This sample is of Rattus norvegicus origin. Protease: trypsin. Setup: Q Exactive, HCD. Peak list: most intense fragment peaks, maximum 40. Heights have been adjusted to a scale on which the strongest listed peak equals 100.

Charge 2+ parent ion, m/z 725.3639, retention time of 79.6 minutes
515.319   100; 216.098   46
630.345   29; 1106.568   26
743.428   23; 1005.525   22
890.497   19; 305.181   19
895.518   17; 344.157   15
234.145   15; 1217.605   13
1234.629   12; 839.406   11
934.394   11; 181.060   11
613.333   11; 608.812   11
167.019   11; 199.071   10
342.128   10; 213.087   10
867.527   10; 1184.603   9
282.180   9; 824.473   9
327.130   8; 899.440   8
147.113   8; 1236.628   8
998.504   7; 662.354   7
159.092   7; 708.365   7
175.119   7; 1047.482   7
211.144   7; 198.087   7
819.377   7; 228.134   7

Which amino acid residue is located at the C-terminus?
The residue is lysine (K).

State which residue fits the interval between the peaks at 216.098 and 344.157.
Gap 128.059: glutamine (Q), residue mass 128.059.

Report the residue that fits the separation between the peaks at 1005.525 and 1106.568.
A gap of 101.043 fits threonine (T), residue mass 101.048.

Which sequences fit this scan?
SQQTDFIDPLASK
Confidence: 99%

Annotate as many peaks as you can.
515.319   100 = y(5)+; 216.098   46 = b(2)+
630.345   29 = y(6)+; 1106.568   26 = y(10)+
743.428   23 = y(7)+; 1005.525   22 = y(9)+
890.497   19 = y(8)+; 305.181   19 = y(3)+
895.518   17 = ?; 344.157   15 = b(3)+
234.145   15 = y(2)+; 1217.605   13 = y(11)-NH3+
1234.629   12 = y(11)+; 839.406   11 = ?
934.394   11 = ?; 181.060   11 = ?
613.333   11 = ?; 608.812   11 = y(11)-H2O++
167.019   11 = ?; 199.071   10 = b(2)-NH3+
342.128   10 = ?; 213.087   10 = internal-DP
867.527   10 = ?; 1184.603   9 = ?
282.180   9 = internal-PLA; 824.473   9 = ?
327.130   8 = b(3)-NH3+; 899.440   8 = ?
147.113   8 = y(1)+; 1236.628   8 = ?
998.504   7 = ?; 662.354   7 = ?
159.092   7 = ?; 708.365   7 = ?
175.119   7 = ?; 1047.482   7 = ?
211.144   7 = internal-PL; 198.087   7 = b(2)-H2O+
819.377   7 = ?; 228.134   7 = ?

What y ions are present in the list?
y1, y2, y3, y5, y6, y7, y8, y9, y10 and y11.